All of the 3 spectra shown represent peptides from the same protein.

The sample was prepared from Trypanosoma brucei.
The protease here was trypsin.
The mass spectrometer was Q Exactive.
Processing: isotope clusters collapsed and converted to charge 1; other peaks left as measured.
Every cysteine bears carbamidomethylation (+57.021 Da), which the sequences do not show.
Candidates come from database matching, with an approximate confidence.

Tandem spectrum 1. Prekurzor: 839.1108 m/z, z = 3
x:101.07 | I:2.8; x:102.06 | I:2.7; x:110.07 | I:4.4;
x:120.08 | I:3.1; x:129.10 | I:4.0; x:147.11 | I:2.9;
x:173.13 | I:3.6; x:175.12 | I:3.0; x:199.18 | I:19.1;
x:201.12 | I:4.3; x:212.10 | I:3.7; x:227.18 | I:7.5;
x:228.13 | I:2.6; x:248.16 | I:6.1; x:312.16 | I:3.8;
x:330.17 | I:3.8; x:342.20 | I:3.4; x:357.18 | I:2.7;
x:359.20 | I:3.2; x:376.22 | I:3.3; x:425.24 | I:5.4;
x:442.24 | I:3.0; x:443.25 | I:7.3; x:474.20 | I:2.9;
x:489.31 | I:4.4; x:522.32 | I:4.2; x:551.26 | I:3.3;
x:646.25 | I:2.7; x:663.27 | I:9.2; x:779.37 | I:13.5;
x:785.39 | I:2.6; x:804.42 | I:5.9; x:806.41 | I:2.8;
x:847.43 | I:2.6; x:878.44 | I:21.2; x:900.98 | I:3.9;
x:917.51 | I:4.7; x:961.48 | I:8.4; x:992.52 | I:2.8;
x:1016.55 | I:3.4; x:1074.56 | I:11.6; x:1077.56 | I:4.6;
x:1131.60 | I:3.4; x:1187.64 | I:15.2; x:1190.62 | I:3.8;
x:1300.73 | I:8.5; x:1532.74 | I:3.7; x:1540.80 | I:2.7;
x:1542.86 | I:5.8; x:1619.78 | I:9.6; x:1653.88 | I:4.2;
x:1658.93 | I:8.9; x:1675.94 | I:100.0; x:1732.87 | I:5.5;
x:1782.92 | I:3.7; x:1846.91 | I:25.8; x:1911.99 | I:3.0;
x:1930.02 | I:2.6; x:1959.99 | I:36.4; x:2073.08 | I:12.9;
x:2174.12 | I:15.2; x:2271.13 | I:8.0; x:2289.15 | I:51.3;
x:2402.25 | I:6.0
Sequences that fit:
1. IIDTLINLSSFRDELGENNVPR, high, 99%
Explained peaks:
x:101.07 | I:2.8 | annotation:unassigned; x:102.06 | I:2.7 | annotation:imm(E); x:110.07 | I:4.4 | annotation:unassigned;
x:120.08 | I:3.1 | annotation:imm(F); x:129.10 | I:4.0 | annotation:unassigned; x:147.11 | I:2.9 | annotation:unassigned;
x:173.13 | I:3.6 | annotation:int LS-CO; x:175.12 | I:3.0 | annotation:y1; x:199.18 | I:19.1 | annotation:a2;
x:201.12 | I:4.3 | annotation:int LS; x:212.10 | I:3.7 | annotation:unassigned; x:227.18 | I:7.5 | annotation:b2;
x:228.13 | I:2.6 | annotation:int IN; x:248.16 | I:6.1 | annotation:unassigned; x:312.16 | I:3.8 | annotation:int IDT-H2O;
x:330.17 | I:3.8 | annotation:int IDT; x:342.20 | I:3.4 | annotation:b3; x:357.18 | I:2.7 | annotation:unassigned;
x:359.20 | I:3.2 | annotation:unassigned; x:376.22 | I:3.3 | annotation:unassigned; x:425.24 | I:5.4 | annotation:b4-H2O;
x:442.24 | I:3.0 | annotation:unassigned; x:443.25 | I:7.3 | annotation:b4; x:474.20 | I:2.9 | annotation:unassigned;
x:489.31 | I:4.4 | annotation:unassigned; x:522.32 | I:4.2 | annotation:unassigned; x:551.26 | I:3.3 | annotation:unassigned;
x:646.25 | I:2.7 | annotation:unassigned; x:663.27 | I:9.2 | annotation:unassigned; x:779.37 | I:13.5 | annotation:unassigned;
x:785.39 | I:2.6 | annotation:y7; x:804.42 | I:5.9 | annotation:unassigned; x:806.41 | I:2.8 | annotation:unassigned;
x:847.43 | I:2.6 | annotation:unassigned; x:878.44 | I:21.2 | annotation:unassigned; x:900.98 | I:3.9 | annotation:unassigned;
x:917.51 | I:4.7 | annotation:unassigned; x:961.48 | I:8.4 | annotation:unassigned; x:992.52 | I:2.8 | annotation:unassigned;
x:1016.55 | I:3.4 | annotation:unassigned; x:1074.56 | I:11.6 | annotation:unassigned; x:1077.56 | I:4.6 | annotation:unassigned;
x:1131.60 | I:3.4 | annotation:unassigned; x:1187.64 | I:15.2 | annotation:unassigned; x:1190.62 | I:3.8 | annotation:unassigned;
x:1300.73 | I:8.5 | annotation:unassigned; x:1532.74 | I:3.7 | annotation:y13; x:1540.80 | I:2.7 | annotation:unassigned;
x:1542.86 | I:5.8 | annotation:unassigned; x:1619.78 | I:9.6 | annotation:y14; x:1653.88 | I:4.2 | annotation:unassigned;
x:1658.93 | I:8.9 | annotation:unassigned; x:1675.94 | I:100.0 | annotation:unassigned; x:1732.87 | I:5.5 | annotation:y15;
x:1782.92 | I:3.7 | annotation:unassigned; x:1846.91 | I:25.8 | annotation:y16; x:1911.99 | I:3.0 | annotation:unassigned;
x:1930.02 | I:2.6 | annotation:unassigned; x:1959.99 | I:36.4 | annotation:y17; x:2073.08 | I:12.9 | annotation:y18;
x:2174.12 | I:15.2 | annotation:y19; x:2271.13 | I:8.0 | annotation:y20-H2O; x:2289.15 | I:51.3 | annotation:y20;
x:2402.25 | I:6.0 | annotation:y21

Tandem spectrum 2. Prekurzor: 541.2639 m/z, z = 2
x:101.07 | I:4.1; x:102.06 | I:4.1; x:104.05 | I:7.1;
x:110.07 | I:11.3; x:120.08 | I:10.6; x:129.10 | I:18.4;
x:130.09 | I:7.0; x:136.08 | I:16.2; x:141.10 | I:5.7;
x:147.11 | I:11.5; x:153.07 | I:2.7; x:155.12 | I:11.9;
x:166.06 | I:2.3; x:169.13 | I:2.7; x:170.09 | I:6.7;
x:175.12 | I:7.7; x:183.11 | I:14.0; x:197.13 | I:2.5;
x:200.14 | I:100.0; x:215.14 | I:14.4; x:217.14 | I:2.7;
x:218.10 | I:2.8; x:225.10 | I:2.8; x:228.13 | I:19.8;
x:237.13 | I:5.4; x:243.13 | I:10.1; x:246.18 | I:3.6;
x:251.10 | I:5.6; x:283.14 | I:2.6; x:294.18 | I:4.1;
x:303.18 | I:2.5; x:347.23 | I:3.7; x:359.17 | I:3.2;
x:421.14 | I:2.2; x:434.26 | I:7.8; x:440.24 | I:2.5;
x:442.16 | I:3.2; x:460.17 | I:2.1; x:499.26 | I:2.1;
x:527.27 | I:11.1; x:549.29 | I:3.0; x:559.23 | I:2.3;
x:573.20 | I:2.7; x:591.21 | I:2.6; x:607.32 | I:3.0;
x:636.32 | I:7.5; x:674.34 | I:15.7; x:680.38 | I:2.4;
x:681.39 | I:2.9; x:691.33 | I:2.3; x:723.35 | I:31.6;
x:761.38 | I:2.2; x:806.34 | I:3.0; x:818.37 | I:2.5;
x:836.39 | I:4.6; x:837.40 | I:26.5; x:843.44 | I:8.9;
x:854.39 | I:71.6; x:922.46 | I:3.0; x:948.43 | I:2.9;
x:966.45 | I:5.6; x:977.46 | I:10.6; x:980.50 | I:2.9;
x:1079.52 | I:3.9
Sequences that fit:
1. NIMSSDSTVK, high, 99%
Explained peaks:
x:101.07 | I:4.1 | annotation:unassigned; x:102.06 | I:4.1 | annotation:unassigned; x:104.05 | I:7.1 | annotation:imm(M);
x:110.07 | I:11.3 | annotation:unassigned; x:120.08 | I:10.6 | annotation:unassigned; x:129.10 | I:18.4 | annotation:y1-H2O;
x:130.09 | I:7.0 | annotation:y1-NH3; x:136.08 | I:16.2 | annotation:unassigned; x:141.10 | I:5.7 | annotation:unassigned;
x:147.11 | I:11.5 | annotation:y1; x:153.07 | I:2.7 | annotation:unassigned; x:155.12 | I:11.9 | annotation:unassigned;
x:166.06 | I:2.3 | annotation:unassigned; x:169.13 | I:2.7 | annotation:unassigned; x:170.09 | I:6.7 | annotation:unassigned;
x:175.12 | I:7.7 | annotation:unassigned; x:183.11 | I:14.0 | annotation:unassigned; x:197.13 | I:2.5 | annotation:unassigned;
x:200.14 | I:100.0 | annotation:a2; x:215.14 | I:14.4 | annotation:unassigned; x:217.14 | I:2.7 | annotation:unassigned;
x:218.10 | I:2.8 | annotation:unassigned; x:225.10 | I:2.8 | annotation:unassigned; x:228.13 | I:19.8 | annotation:b2;
x:237.13 | I:5.4 | annotation:unassigned; x:243.13 | I:10.1 | annotation:unassigned; x:246.18 | I:3.6 | annotation:y2;
x:251.10 | I:5.6 | annotation:unassigned; x:283.14 | I:2.6 | annotation:unassigned; x:294.18 | I:4.1 | annotation:unassigned;
x:303.18 | I:2.5 | annotation:unassigned; x:347.23 | I:3.7 | annotation:y3; x:359.17 | I:3.2 | annotation:b3;
x:421.14 | I:2.2 | annotation:int MSSD; x:434.26 | I:7.8 | annotation:y4; x:440.24 | I:2.5 | annotation:unassigned;
x:442.16 | I:3.2 | annotation:unassigned; x:460.17 | I:2.1 | annotation:unassigned; x:499.26 | I:2.1 | annotation:unassigned;
x:527.27 | I:11.1 | annotation:unassigned; x:549.29 | I:3.0 | annotation:y5; x:559.23 | I:2.3 | annotation:unassigned;
x:573.20 | I:2.7 | annotation:unassigned; x:591.21 | I:2.6 | annotation:unassigned; x:607.32 | I:3.0 | annotation:unassigned;
x:636.32 | I:7.5 | annotation:y6; x:674.34 | I:15.7 | annotation:unassigned; x:680.38 | I:2.4 | annotation:unassigned;
x:681.39 | I:2.9 | annotation:unassigned; x:691.33 | I:2.3 | annotation:unassigned; x:723.35 | I:31.6 | annotation:y7;
x:761.38 | I:2.2 | annotation:unassigned; x:806.34 | I:3.0 | annotation:unassigned; x:818.37 | I:2.5 | annotation:unassigned;
x:836.39 | I:4.6 | annotation:y8-H2O; x:837.40 | I:26.5 | annotation:unassigned; x:843.44 | I:8.9 | annotation:unassigned;
x:854.39 | I:71.6 | annotation:y8; x:922.46 | I:3.0 | annotation:unassigned; x:948.43 | I:2.9 | annotation:unassigned;
x:966.45 | I:5.6 | annotation:unassigned; x:977.46 | I:10.6 | annotation:unassigned; x:980.50 | I:2.9 | annotation:unassigned;
x:1079.52 | I:3.9 | annotation:unassigned

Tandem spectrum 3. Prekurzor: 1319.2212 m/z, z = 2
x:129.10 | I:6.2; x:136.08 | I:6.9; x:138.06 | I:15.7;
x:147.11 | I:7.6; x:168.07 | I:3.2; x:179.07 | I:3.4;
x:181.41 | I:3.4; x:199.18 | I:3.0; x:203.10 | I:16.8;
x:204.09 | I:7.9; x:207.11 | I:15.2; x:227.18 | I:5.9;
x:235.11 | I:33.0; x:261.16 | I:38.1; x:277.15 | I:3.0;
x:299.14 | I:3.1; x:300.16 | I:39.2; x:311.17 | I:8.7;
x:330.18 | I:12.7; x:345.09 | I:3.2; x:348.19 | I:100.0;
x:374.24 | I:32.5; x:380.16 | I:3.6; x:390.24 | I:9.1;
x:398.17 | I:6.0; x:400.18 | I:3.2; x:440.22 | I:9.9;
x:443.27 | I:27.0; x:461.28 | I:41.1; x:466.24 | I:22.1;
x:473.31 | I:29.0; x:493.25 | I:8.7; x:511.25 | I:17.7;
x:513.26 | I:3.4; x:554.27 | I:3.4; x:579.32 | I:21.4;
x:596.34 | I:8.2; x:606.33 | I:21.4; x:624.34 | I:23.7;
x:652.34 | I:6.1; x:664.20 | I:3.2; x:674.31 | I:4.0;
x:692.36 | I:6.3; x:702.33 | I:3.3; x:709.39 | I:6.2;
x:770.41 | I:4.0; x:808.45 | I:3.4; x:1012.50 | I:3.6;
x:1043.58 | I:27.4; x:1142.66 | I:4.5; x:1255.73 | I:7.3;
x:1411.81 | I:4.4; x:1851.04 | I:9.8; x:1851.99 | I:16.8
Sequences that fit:
1. SFLLYYPVNEGVLVNNQTIVINK, high, 99%
Explained peaks:
x:129.10 | I:6.2 | annotation:y1-H2O; x:136.08 | I:6.9 | annotation:imm(Y); x:138.06 | I:15.7 | annotation:unassigned;
x:147.11 | I:7.6 | annotation:y1; x:168.07 | I:3.2 | annotation:unassigned; x:179.07 | I:3.4 | annotation:unassigned;
x:181.41 | I:3.4 | annotation:unassigned; x:199.18 | I:3.0 | annotation:int LL-CO; x:203.10 | I:16.8 | annotation:unassigned;
x:204.09 | I:7.9 | annotation:unassigned; x:207.11 | I:15.2 | annotation:a2; x:227.18 | I:5.9 | annotation:int LL;
x:235.11 | I:33.0 | annotation:b2; x:261.16 | I:38.1 | annotation:y2; x:277.15 | I:3.0 | annotation:int LY;
x:299.14 | I:3.1 | annotation:unassigned; x:300.16 | I:39.2 | annotation:unassigned; x:311.17 | I:8.7 | annotation:int PVN;
x:330.18 | I:12.7 | annotation:b3-H2O; x:345.09 | I:3.2 | annotation:unassigned; x:348.19 | I:100.0 | annotation:b3;
x:374.24 | I:32.5 | annotation:y3; x:380.16 | I:3.6 | annotation:unassigned; x:390.24 | I:9.1 | annotation:int LLY;
x:398.17 | I:6.0 | annotation:unassigned; x:400.18 | I:3.2 | annotation:unassigned; x:440.22 | I:9.9 | annotation:int LYY;
x:443.27 | I:27.0 | annotation:b4-H2O; x:461.28 | I:41.1 | annotation:b4; x:466.24 | I:22.1 | annotation:unassigned;
x:473.31 | I:29.0 | annotation:y4; x:493.25 | I:8.7 | annotation:unassigned; x:511.25 | I:17.7 | annotation:unassigned;
x:513.26 | I:3.4 | annotation:unassigned; x:554.27 | I:3.4 | annotation:unassigned; x:579.32 | I:21.4 | annotation:unassigned;
x:596.34 | I:8.2 | annotation:unassigned; x:606.33 | I:21.4 | annotation:b5-H2O; x:624.34 | I:23.7 | annotation:b5;
x:652.34 | I:6.1 | annotation:unassigned; x:664.20 | I:3.2 | annotation:unassigned; x:674.31 | I:4.0 | annotation:unassigned;
x:692.36 | I:6.3 | annotation:unassigned; x:702.33 | I:3.3 | annotation:unassigned; x:709.39 | I:6.2 | annotation:unassigned;
x:770.41 | I:4.0 | annotation:unassigned; x:808.45 | I:3.4 | annotation:unassigned; x:1012.50 | I:3.6 | annotation:unassigned;
x:1043.58 | I:27.4 | annotation:y9; x:1142.66 | I:4.5 | annotation:y10; x:1255.73 | I:7.3 | annotation:y11;
x:1411.81 | I:4.4 | annotation:y13; x:1851.04 | I:9.8 | annotation:y17; x:1851.99 | I:16.8 | annotation:unassigned

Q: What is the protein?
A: Uncharacterized protein (Tb08.4A8.650, Q57UV8).

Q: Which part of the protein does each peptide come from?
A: IIDTLINLSSFRDELGENNVPR (339-360), NIMSSDSTVK (472-481), SFLLYYPVNEGVLVNNQTIVINK (484-506).

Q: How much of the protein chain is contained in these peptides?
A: 55 of 550 residues covered (10%).